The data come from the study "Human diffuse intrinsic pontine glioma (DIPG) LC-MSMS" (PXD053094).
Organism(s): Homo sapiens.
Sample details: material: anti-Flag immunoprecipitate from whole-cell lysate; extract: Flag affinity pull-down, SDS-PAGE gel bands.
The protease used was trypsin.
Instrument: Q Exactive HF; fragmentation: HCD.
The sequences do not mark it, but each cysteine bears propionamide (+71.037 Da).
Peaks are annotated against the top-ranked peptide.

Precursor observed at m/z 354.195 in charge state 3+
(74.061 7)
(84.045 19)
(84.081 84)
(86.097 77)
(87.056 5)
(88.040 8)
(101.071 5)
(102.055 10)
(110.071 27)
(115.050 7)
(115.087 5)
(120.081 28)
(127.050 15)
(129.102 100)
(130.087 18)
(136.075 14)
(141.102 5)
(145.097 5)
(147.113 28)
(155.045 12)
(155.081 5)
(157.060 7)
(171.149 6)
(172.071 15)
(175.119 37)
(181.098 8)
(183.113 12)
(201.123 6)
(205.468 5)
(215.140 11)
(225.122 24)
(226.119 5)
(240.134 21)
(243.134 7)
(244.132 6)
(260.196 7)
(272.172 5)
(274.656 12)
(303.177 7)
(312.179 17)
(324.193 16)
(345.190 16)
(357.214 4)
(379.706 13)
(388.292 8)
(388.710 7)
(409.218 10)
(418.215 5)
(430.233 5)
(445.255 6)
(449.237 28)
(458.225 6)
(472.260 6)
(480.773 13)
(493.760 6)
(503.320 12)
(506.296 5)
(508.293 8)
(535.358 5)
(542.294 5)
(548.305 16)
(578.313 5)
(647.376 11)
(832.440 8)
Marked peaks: 175.12 is y1 +R, 312.18 is y2 +H, 449.24 is y3 +H, 225.12 is y3++, 548.31 is y4 +V, 274.66 is y4++, 647.38 is y5 +V, 324.19 is y5++, 388.71 is y6++ +E, 445.26 is y7++ +L, 172.07 is b2 +GN, 379.71 is y6-H2O++, 493.76 is y8-NH3++, 155.05 is b2-NH3, 84.05 is imm(E-H2O), 86.10 is imm(L/I), 87.06 is imm(N), 102.06 is imm(E), 110.07 is imm(H)
Proposed sequence: GNLEVVHHR (very strong)
Modifications: none
Chemical formula: C45H73N17O13
Bonds covered: 7 of 8
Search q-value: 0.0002
Protein match: Elongator complex protein 1 (ELP1, O95163)
Protein positions: 714-722
Stretches of unproven order: G1-N2